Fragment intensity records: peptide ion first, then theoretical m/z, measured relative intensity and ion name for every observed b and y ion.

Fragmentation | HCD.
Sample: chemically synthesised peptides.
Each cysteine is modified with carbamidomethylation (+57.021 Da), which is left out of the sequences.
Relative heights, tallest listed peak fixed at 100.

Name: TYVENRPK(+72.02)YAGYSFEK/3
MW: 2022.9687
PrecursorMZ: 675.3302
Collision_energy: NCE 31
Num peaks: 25
147.113 10 y1
265.118 8 b2
276.155 3 y2
364.187 1 b3
423.224 2 y3
510.256 1 y4
612.306 1 b9^2+
631.309 1 y10^2+
673.319 1 y5
676.336 100 b11^2+
709.359 1 y11^2+
730.341 1 y6
757.867 1 b12^2+
763.373 1 b6
766.381 3 y12^2+
801.378 1 y7
801.383 1 b13^2+
830.902 5 y13^2+
860.426 1 b7
880.436 17 y14^2+
961.968 1 y15^2+
964.441 1 y8
1060.542 1 b8
1223.605 1 b9
1261.610 1 y10

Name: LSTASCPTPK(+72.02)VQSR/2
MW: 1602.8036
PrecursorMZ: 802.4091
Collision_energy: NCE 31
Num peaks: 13
175.119 10 y1
201.123 7 b2
262.151 6 y2
302.171 2 b3
373.208 8 b4
390.210 12 y3
460.240 2 b5
489.278 5 y4
492.777 7 y8^2+
689.394 2 y5
786.447 24 y6
887.495 12 y7
984.547 100 y8

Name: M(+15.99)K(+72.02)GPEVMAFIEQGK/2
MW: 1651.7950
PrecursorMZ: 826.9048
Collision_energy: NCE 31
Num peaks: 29
147.113 33 y1
204.134 36 y2
332.193 30 y3
348.159 100 b2
405.180 41 b3
461.235 42 y4
462.236 4 y8^2+
466.714 5 b8^2+
540.249 5 b9^2+
574.320 27 y5
624.818 4 y11^2+
631.276 9 b5
653.329 4 y12^2+
661.312 3 b11^2+
721.388 29 y6
730.344 13 b6
753.387 6 y13^2+
792.425 35 y7
861.384 4 b7
923.466 43 y8
932.422 5 b8
1022.534 23 y9
1079.490 5 b9
1151.577 8 y10
1192.574 6 b10
1248.629 49 y11
1305.651 55 y12
1449.675 1 b12
1505.767 2 y13

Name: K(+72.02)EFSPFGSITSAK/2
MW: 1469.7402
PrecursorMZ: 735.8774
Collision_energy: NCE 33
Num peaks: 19
147.113 12 y1
218.150 8 y2
305.182 13 y3
330.166 87 b2
332.187 15 y7^2+
406.230 34 y4
454.248 11 y9^2+
477.234 46 b3
519.314 12 y5
564.266 11 b4
571.298 3 y11^2+
606.346 5 y6
663.367 25 y7
810.436 12 y8
907.488 100 y9
994.520 44 y10
1141.589 61 y11
1253.605 4 b11
1270.631 16 y12

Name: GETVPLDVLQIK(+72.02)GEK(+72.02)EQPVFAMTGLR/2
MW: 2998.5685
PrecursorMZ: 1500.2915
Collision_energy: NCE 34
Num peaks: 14
175.119 64 y1
187.071 20 b2
288.119 31 b3
446.272 17 y4
577.313 27 y5
648.350 24 y6
795.418 39 y7
991.539 100 y9
1119.598 44 y10
1248.641 18 y11
1448.757 15 y12
1634.821 63 y14
1834.937 48 y15
1948.021 33 y16

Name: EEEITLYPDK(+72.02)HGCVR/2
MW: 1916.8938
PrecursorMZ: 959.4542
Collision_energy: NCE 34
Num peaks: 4
175.119 92 y1
259.092 66 b2
388.135 100 b3
602.267 32 b5

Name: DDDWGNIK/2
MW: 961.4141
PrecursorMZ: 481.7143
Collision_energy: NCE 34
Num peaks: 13
147.113 33 y1
216.134 1 y4^2+
231.061 57 b2
260.197 23 y2
309.174 1 y5^2+
346.088 16 b3
374.240 14 y3
431.261 100 y4
532.167 1 b4
589.189 1 b5
617.341 58 y5
732.367 43 y6
847.394 5 y7

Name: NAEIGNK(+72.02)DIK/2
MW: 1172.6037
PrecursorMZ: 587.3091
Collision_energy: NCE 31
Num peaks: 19
147.113 23 y1
186.087 96 b2
260.197 16 y2
315.130 65 b3
373.706 1 y6^2+
375.224 9 y3
400.201 9 b7^2+
428.214 3 b4
430.248 9 y7^2+
485.235 1 b5
494.769 1 y8^2+
514.256 1 b9^2+
575.340 9 y4
689.383 6 y5
746.404 100 y6
799.394 2 b7
859.488 72 y7
988.531 43 y8
1059.568 7 y9

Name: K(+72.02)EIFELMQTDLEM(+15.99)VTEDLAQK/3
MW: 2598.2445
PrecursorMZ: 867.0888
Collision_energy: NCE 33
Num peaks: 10
147.113 24 y1
275.171 7 y2
346.208 6 y3
459.293 6 y4
574.320 7 y5
654.313 21 b10^2+
710.855 14 b11^2+
1091.544 83 b8
1307.619 100 b10
1420.703 68 b11

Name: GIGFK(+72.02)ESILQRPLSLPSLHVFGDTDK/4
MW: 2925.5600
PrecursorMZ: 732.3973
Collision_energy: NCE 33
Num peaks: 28
147.113 65 y1
171.113 56 b2
228.134 70 b3
262.140 17 y2
363.187 26 y3
375.203 8 b4
459.719 40 y8^2+
516.261 13 y9^2+
535.236 32 y5
608.304 98 y11^2+
675.037 10 y18^3+
682.304 100 y6
741.743 34 y20^3+
781.373 83 y7
784.757 62 y21^3+
813.430 11 y15^2+
851.462 35 y22^3+
891.481 22 y16^2+
918.432 49 y8
955.510 24 y17^2+
1012.052 55 y18^2+
1031.516 20 y9
1068.594 26 y19^2+
1112.110 75 y20^2+
1176.632 86 y21^2+
1215.600 80 y11
1276.690 15 y22^2+
1625.853 14 y15

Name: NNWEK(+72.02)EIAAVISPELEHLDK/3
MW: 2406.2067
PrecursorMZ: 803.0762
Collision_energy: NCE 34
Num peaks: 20
147.113 100 y1
229.093 34 b2
262.140 10 y2
375.224 12 y3
415.172 16 b3
490.756 31 y8^2+
493.733 12 b7^2+
512.283 36 y4
529.251 7 b8^2+
534.272 20 y9^2+
544.215 10 b4
744.331 14 b5
873.374 40 b6
883.452 9 y7
980.505 96 y8
986.458 16 b7
1067.537 64 y9
1180.621 31 y10
1279.689 14 y11
1350.726 12 y12